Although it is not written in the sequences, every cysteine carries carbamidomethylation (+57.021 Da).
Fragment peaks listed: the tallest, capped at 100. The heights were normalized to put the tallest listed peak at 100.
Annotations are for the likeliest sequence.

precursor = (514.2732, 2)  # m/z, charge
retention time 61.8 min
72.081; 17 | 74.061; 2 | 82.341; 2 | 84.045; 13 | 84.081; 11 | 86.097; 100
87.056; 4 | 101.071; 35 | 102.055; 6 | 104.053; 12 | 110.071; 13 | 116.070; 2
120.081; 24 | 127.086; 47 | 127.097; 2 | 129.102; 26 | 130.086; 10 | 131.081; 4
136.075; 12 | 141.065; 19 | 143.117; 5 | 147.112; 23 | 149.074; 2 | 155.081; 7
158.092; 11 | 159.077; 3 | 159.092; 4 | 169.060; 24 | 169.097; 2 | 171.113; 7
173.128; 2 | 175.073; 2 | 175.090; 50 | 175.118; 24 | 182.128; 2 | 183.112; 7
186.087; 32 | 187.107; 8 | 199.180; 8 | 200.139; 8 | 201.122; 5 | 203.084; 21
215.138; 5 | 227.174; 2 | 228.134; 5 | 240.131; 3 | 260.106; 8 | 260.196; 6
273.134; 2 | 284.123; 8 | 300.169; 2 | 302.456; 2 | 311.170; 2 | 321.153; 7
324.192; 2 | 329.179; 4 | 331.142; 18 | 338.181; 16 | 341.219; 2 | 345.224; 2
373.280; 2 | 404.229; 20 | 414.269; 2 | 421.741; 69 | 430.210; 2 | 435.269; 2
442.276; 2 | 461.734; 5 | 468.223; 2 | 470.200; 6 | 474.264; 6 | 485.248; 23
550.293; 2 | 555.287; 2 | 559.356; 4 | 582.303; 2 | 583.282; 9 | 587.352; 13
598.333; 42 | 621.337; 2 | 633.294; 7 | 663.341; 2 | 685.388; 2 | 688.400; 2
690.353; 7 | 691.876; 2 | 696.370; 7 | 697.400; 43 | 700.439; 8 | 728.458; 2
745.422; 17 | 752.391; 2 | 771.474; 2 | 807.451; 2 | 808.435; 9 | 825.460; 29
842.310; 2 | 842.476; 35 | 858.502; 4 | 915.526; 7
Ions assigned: {"175.118": "y1 +R", "338.181": "y2 +Y", "485.248": "y3 +F", "598.333": "y4 +L", "697.400": "y5 +V", "825.460": "y6 +Q", "203.084": "b2 +AM", "331.142": "b3 +Q", "430.210": "b4 +V", "158.092": "y1-NH3", "321.153": "y2-NH3", "468.223": "y3-NH3", "808.435": "y6-NH3", "175.090": "a2", "200.139": "int(QV-CO)", "228.134": "int(QV)", "260.106": "int(MQ)", "341.219": "int(QVL)", "72.081": "immonium V", "84.045": "immonium Q-NH3", "86.097": "immonium L/I", "101.071": "immonium Q", "104.053": "immonium M", "120.081": "immonium F", "136.075": "immonium Y"}
First choice: AMQVLFYR
Estimated confidence: high, 99%
Chemical formula: C48H74N12O11S
Intensity explained: 47%
Cleavages seen: 6 of 7
Taxon: Nasonia vitripennis
Residues whose order the peaks leave open: A1-M2

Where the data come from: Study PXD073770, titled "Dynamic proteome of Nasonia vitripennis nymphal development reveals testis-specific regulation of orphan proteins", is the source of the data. The sample material stems from Nasonia vitripennis. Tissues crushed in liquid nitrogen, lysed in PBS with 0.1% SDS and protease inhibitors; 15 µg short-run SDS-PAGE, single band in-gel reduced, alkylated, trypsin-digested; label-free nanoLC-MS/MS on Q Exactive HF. Protease for the digest: trypsin. Spectra from Q Exactive HF.